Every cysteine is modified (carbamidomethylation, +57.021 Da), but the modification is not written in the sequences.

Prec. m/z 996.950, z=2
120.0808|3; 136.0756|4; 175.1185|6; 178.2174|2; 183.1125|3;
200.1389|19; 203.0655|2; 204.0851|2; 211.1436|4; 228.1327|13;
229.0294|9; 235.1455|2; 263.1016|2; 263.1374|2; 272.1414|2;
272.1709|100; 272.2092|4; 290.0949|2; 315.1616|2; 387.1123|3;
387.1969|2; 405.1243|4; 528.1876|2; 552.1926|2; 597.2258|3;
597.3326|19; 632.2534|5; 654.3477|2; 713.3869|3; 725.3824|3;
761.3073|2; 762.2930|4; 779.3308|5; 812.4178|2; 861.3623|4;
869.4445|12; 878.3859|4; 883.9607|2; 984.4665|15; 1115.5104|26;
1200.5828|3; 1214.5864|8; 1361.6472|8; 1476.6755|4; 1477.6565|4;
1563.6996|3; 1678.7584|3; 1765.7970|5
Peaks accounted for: 175.12 (y1 +R) | 272.17 (y2 +P) | 387.20 (y3 +D) | 597.33 (y5 +PL) | 725.38 (y6 +Q) | 812.42 (y7 +S) | 869.44 (y8 +G) | 984.47 (y9 +D) | 1115.51 (y10 +M) | 1214.59 (y11 +V) | 1361.65 (y12 +F) | 1476.68 (y13 +D) | 1563.70 (y14 +S) | 1678.76 (y15 +D) | 1765.80 (y16 +S) | 228.13 (b2 +NL) | 315.16 (b3 +S) | 632.25 (b6 +DSD) | 779.33 (b7 +F) | 878.39 (b8 +V) | 761.31 (b7-H2O) | 762.29 (b7-NH3) | 861.36 (b8-NH3) | 200.14 (a2) | 203.07 (int SD) | 211.14 (int PL) | 263.10 (int DF) | 290.09 (int SDS) | 405.12 (int SDSD) | 120.08 (immonium F)
Peptide call: NLSDSDFVMDGSQPLDPR
Conf.: high, 99%
Mods: none
Theoretical neutral mass: 1991.8895 Da
Backbone bonds with an ion: 15 of 17
Precursor neutral mass: 1991.885 Da
Order not shown by the fragments: N1-L2, P14-L15

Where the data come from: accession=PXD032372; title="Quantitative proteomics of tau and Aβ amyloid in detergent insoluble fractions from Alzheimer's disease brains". Sample: Homo sapiens. Recorded for this sample: material: frontal cortex; clinical group: Alzheimer's disease. Enzyme used for proteolysis: trypsin. Spectra from Orbitrap Eclipse, fragmentation method HCD.